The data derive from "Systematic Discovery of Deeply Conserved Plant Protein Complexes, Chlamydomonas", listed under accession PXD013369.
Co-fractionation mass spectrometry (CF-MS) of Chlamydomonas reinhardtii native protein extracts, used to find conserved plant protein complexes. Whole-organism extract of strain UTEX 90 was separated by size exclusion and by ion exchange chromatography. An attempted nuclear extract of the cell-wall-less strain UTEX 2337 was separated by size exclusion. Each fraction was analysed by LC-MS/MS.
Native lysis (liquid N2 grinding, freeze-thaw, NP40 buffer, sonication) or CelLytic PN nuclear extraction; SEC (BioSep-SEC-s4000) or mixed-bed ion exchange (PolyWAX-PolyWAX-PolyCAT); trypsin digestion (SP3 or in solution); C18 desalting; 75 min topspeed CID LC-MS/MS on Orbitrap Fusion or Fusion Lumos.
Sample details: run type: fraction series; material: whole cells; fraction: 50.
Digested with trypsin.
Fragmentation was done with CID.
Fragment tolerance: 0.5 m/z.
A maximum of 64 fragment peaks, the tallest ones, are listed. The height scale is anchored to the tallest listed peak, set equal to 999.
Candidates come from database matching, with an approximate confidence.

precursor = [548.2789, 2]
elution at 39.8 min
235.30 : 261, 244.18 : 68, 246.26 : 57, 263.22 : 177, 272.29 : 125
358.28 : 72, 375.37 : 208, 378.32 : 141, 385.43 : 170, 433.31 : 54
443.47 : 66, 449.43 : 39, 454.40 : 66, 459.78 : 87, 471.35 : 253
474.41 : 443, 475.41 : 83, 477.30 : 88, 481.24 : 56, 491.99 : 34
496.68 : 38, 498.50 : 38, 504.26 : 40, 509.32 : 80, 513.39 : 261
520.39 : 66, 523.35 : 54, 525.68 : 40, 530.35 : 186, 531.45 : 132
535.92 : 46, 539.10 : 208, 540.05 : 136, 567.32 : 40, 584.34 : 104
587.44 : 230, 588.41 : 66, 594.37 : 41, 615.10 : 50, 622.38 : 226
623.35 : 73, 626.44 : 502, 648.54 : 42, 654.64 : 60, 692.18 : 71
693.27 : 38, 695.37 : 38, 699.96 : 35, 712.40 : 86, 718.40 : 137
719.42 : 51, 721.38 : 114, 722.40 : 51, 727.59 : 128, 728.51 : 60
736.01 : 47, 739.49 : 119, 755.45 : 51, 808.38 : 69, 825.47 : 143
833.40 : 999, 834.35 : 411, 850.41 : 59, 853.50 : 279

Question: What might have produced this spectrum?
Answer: YVDMLVEAR, probability 0.99

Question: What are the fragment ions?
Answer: y2 246.26, y3 375.37, y4 474.41, y5 587.44, y6 718.40, y7 833.40, b2 263.22, b3 378.32, b4 509.32, b5 622.38, b6 721.38, b7 850.41, y3-NH3 358.28, a2 235.30, y4+i 475.41, y5+i 588.41, b5+i 623.35, y6+i 719.42, b6+i 722.40, y7+i 834.35